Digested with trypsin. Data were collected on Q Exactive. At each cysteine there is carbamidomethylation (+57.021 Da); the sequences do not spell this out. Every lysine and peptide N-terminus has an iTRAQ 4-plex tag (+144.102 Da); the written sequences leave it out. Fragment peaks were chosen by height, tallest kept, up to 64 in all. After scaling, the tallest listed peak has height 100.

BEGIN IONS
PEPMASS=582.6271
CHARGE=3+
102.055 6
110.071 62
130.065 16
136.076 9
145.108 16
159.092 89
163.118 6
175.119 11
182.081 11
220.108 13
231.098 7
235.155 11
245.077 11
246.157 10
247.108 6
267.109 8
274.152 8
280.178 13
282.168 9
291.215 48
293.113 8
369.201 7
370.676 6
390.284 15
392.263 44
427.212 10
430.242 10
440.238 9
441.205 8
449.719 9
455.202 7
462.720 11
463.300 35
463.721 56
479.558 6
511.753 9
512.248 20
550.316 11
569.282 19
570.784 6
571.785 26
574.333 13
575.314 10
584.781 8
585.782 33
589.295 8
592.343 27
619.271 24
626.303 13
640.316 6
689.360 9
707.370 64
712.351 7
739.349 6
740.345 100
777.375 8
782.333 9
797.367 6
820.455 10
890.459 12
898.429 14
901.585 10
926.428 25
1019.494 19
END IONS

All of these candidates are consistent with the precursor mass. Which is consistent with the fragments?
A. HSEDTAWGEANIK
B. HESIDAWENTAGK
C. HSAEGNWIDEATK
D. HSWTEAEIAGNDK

HSAEGNWIDEATK, labeled C. Matched b and y ions by option: 3 for A, 2 for B, 15 for C and 4 for D.

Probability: 99%
Peak annotations: 102.055 (E immonium), 110.071 (H immonium), 145.108 (tag ion), 159.092 (W immonium), 245.077 (int(DE)), 282.168 (b1), 291.215 (y1), 369.201 (b2), 370.676 (b6++), 392.263 (y2), 440.238 (b3), 455.202 (b7-NH3++), 463.300 (y3), 463.721 (b7++), 569.282 (b4), 574.333 (y4-H2O), 575.314 (y4-NH3), 592.343 (y4), 626.303 (b5), 689.360 (y5-H2O), 707.370 (y5), 712.351 (a6), 740.345 (b6), 820.455 (y6), 898.429 (a7), 926.428 (b7)